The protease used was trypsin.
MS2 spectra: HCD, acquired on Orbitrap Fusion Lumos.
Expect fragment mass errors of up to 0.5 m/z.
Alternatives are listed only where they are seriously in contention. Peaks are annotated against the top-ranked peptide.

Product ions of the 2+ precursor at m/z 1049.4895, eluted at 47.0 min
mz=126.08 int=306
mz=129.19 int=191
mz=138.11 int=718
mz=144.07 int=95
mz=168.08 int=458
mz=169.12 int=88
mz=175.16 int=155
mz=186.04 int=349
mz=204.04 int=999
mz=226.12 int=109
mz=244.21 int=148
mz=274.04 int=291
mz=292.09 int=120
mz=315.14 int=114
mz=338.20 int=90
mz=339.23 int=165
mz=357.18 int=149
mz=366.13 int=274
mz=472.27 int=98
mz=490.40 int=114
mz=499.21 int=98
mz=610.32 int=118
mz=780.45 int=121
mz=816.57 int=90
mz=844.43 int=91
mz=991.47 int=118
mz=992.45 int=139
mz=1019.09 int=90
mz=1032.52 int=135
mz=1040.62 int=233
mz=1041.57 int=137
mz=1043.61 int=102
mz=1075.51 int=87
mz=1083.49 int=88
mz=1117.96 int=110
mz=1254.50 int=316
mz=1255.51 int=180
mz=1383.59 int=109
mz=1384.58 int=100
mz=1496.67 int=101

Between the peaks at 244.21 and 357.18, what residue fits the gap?
The difference is 112.97, which corresponds to leucine or isoleucine (L/I), residue mass 113.08.

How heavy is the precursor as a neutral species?
Neutral mass: 2096.964 Da; formula: (m/z − 1.00728) × 2.

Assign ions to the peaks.
1254.50	y12
1040.62	p-H2O(2+)
1255.51	y12 M+1
339.23	b3-H2O
175.16	y1
357.18	b3
244.21	b2
780.45	y7
610.32	y5
1383.59	y13
226.12	b2-H2O
1496.67	y14
1384.58	y13 M+1
499.21	b5
844.43	b8
338.20	y2
1083.49	y10

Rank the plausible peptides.
DKLAACLEGNCAEGLGTNYR
Reliability: 99%

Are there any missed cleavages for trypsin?
1 left uncut: after K2.

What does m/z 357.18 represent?
What appears at m/z 357.18 is b3, namely the first 3 residues (DKL), charge 1+.

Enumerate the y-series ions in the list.
y1, y2, y5, y7, y10, y12, y13 and y14.